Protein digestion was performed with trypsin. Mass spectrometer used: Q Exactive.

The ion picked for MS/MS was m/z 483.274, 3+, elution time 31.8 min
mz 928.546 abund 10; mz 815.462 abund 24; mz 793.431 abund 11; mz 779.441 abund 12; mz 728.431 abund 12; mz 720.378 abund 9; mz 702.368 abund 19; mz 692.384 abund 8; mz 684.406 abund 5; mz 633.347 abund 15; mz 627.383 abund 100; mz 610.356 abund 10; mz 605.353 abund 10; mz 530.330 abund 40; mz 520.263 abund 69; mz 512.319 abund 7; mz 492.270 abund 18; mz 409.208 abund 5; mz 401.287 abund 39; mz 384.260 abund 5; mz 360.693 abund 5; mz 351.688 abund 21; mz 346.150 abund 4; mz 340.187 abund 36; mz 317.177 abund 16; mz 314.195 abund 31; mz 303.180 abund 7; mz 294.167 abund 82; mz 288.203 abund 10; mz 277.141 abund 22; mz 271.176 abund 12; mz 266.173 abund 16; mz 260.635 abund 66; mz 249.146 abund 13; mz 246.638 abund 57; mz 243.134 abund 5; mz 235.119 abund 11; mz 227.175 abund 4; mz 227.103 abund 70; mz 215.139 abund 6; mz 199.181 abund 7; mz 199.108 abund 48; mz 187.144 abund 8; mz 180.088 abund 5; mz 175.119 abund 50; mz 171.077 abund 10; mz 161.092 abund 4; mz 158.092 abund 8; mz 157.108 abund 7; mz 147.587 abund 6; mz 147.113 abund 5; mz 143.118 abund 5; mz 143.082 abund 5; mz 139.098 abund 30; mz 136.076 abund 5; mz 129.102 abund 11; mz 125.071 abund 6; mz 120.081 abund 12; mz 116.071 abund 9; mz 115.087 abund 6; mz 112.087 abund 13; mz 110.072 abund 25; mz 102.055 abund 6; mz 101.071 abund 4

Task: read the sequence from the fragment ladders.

The precursor m/z of 483.274 at charge 3+ translates to a neutral mass of 1446.800 Da.

For the y series, read from the C-terminus and start from water plus a proton (19.018):
y1 175.119: +156.101 = R
y2 288.203: +113.084 = L/I
y3 401.287: +113.084 = L/I
y4 530.330: +129.043 = E
y5 627.383: +97.053 = P
y6 728.431: +101.048 = T
y7 815.462: +87.031 = S
y8 928.546: +113.084 = L/I
From the last y ion up to MH+: 519.26 = a gap (residues unknown)

Stepping through the b ions from the N-terminus, beginning from a proton (1.007):
b2 294.167: +293.160 = a gap that may be H + R (this step gives no order)
b4 520.263: +226.096 = a gap that may be E + P (this step gives no order)
b5 633.347: +113.084 = L/I
b6 720.378: +87.031 = S

Result: [293.160 Da][226.096 Da]LSTPELLR, incomplete where a mass is shown. Read L as L or I.

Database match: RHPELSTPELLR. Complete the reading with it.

RH weighs 293.160, for the gap of 293.160.
PE weighs 226.095, for the gap of 226.096.
Calculated mass 1446.794 Da; observed 1446.800 Da.

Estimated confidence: 0.99
Matched peaks:
imm(E) 102.06
imm(H) 110.07
imm(R-NH3) 112.09
b(2)^2 147.59
y(1)-H2O 157.11
y(1)-NH3 158.09
y(1) 175.12
int. TP 199.11
int. LL-CO 199.18
int. EL-CO 215.14
int. PE 227.10
int. LL 227.18
int. HP 235.12
int. EL 243.13
b(4)^2 260.64
a(2) 266.17
y(2)-NH3 271.18
b(2)-NH3 277.14
y(2) 288.20
b(2) 294.17
y(5)^2 314.20
b(5)^2 317.18
int. PEL 340.19
b(6)-H2O^2 351.69
b(6)^2 360.69
y(3)-NH3 384.26
y(3) 401.29
a(4) 492.27
y(4)-H2O 512.32
b(4) 520.26
y(4) 530.33
a(5) 605.35
y(5)-NH3 610.36
y(5) 627.38
b(5) 633.35
a(6) 692.38
b(6)-H2O 702.37
b(6) 720.38
y(6) 728.43
y(7) 815.46
y(8) 928.55